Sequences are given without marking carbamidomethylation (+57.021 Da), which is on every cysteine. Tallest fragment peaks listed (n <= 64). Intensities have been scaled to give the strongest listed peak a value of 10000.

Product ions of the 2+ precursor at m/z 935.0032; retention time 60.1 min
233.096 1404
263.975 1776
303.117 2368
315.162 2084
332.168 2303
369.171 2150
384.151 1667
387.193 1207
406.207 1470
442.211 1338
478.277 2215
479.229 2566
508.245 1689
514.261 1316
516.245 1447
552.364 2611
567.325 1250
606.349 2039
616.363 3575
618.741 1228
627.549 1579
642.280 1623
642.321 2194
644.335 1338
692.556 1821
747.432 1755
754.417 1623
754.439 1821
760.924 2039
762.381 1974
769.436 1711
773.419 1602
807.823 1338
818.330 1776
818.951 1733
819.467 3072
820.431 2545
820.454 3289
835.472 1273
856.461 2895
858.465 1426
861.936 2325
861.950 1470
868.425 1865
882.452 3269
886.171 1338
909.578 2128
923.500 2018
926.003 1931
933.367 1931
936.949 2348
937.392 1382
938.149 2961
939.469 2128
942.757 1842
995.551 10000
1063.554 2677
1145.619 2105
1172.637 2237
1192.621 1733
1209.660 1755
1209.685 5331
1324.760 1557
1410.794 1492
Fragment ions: y8 995.551 | y10 1209.685 | y5 616.363 | y7 882.452 | b8-H2O 856.461 | b3 332.168 | int HQLV 478.277 | b6-H2O 642.321 | y13-NH3++ 760.924 | p-H2O++ 926.003 | y14++ 818.951 | y13++ 769.436 | b15++ 861.950 | b2 233.096 | b4-H2O 442.211
Peptide: TMVQSITLLEHQLVEK - probable
PTMs: none
Elemental formula: C82H141N21O26S
Calculated mass: 1868.0077 Da
Error: -8.5 ppm
Cleavages seen: 7 of 15
Precursor neutral mass: 1867.992 Da
Residues the ladder does not order: T1-M2, Q4-I6, T7-L8, E10-H11, Q12-E15

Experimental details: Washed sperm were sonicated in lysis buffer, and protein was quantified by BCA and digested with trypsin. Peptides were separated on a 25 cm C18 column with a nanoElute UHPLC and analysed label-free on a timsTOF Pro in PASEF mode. Peptides were generated by digestion with trypsin. Spectra were acquired on timsTOF Pro.